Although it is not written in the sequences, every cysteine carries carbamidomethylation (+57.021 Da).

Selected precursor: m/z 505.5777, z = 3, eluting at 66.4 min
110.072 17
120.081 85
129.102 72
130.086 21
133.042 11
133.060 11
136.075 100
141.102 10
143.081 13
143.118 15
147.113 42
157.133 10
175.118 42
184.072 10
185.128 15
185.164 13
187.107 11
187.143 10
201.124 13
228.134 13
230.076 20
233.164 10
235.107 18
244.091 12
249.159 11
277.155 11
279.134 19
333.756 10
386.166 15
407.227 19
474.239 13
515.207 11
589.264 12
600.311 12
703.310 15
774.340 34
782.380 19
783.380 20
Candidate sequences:
  NDGVEIIANDQGNR | almost certain, 99%
Mods: none; Molecular formula: C60H99N21O25; Theoretical neutral mass: 1513.7121 Da; Cleavages seen: 8 of 13; Stretches of unproven order: N1-D2, G3-V4, Q11-N13
Ion assignments: 175.118 y1; 230.076 b2; 386.166 b4; 474.239 y4; 515.207 b5; 589.264 y5; 703.310 y6; 774.340 y7

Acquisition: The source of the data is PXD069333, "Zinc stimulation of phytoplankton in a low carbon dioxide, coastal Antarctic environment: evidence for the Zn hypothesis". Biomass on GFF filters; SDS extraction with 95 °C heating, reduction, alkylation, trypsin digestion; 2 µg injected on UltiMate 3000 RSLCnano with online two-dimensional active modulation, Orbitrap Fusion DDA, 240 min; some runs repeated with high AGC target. Conditions of this sample: organism: marine phytoplankton community (marine metagenome); material: seawater particulate biomass on GFF filter; setting: coastal Antarctic surface ocean, shipboard incubation; treatment: zinc. Protease used: trypsin. For these measurements the instrument was Orbitrap Fusion.